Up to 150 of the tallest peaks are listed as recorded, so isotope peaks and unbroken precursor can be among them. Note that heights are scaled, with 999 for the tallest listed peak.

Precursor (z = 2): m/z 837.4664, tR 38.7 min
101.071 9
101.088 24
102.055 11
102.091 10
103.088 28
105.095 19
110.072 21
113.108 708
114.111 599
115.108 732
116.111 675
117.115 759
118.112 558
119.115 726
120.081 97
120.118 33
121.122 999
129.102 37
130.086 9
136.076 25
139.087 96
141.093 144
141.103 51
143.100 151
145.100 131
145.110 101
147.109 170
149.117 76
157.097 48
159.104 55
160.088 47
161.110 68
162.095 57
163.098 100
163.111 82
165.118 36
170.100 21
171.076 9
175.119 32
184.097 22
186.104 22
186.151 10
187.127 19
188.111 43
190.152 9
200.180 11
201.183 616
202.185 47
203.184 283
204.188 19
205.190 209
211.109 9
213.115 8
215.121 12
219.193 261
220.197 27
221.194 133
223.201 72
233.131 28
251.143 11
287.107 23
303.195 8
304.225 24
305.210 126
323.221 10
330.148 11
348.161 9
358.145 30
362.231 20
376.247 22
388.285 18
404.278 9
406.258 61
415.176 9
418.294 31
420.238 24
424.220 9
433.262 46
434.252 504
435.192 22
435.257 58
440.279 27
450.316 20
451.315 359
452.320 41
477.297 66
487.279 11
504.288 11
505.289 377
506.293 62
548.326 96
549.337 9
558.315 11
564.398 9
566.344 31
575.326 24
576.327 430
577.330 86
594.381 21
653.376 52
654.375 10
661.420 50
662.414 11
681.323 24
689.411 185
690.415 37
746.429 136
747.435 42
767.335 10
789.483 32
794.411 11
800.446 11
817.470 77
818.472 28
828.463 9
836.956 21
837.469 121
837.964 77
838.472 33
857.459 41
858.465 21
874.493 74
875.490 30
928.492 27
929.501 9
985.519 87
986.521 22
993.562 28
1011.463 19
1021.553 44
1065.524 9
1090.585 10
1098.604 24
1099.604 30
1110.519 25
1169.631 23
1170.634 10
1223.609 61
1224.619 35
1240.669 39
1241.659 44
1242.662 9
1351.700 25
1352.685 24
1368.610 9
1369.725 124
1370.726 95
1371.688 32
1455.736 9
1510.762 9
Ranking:
1. [+304.2054]-EAALGAGFSDK[+304.2054] - 0.99
Modifications: an iTRAQ 8-plex tag on the N-terminus and an iTRAQ 8-plex tag on K11
Chemical formula: C60[13C]14H120N18[15N]2O23
Calculated monoisotopic mass: 1672.9246 Da
Precursor error: -3.8 ppm
Cleavages seen: 10 of 10
Source protein: Trifunctional enzyme subunit beta, mitochondrial (HADHB, P55084)
Residues: 118-128
Neutral mass: 1672.918 Da
Stretches of unproven order: none
What each peak is: [(451.315, "y1"), (566.344, "y2"), (653.376, "y3"), (800.446, "y4"), (857.459, "y5"), (928.492, "y6"), (985.519, "y7"), (1098.604, "y8"), (1169.631, "y9"), (1240.669, "y10"), (434.252, "b1"), (505.289, "b2"), (576.327, "b3"), (689.411, "b4"), (746.429, "b5"), (817.470, "b6"), (874.493, "b7"), (1021.553, "b8"), (1223.609, "b10"), (487.279, "b2-18"), (558.315, "b3-18"), (1090.585, "b9-18"), (406.258, "a1"), (477.297, "a2"), (548.326, "a3"), (993.562, "a8"), (828.463, "precursor-18^2"), (837.469, "precursor^2"), (102.055, "immonium E"), (305.210, "cleaved tag"), (113.108, "reporter ion"), (114.111, "reporter ion"), (115.108, "reporter ion"), (116.111, "reporter ion"), (117.115, "reporter ion"), (118.112, "reporter ion"), (119.115, "reporter ion"), (120.118, "reporter ion"), (121.122, "reporter ion"), (435.257, "b1+i"), (452.320, "y1+i"), (506.293, "b2+i"), (577.330, "b3+i"), (654.375, "y3+i"), (690.415, "b4+i"), (747.435, "b5+i"), (818.472, "b6+i"), (837.964, "precursor^2+i"), (838.472, "precursor^2+2i"), (858.465, "y5+i"), (875.490, "b7+i"), (929.501, "y6+i"), (986.521, "y7+i"), (1099.604, "y8+i"), (1170.634, "y9+i"), (1224.619, "b10+i")]

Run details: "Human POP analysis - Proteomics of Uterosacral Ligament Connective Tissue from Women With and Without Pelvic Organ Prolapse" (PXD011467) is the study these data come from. Derived from Homo sapiens. The sample: material: uterosacral ligament connective tissue. The peptides come from proteins digested with trypsin. Mass spectrometer used: Q Exactive.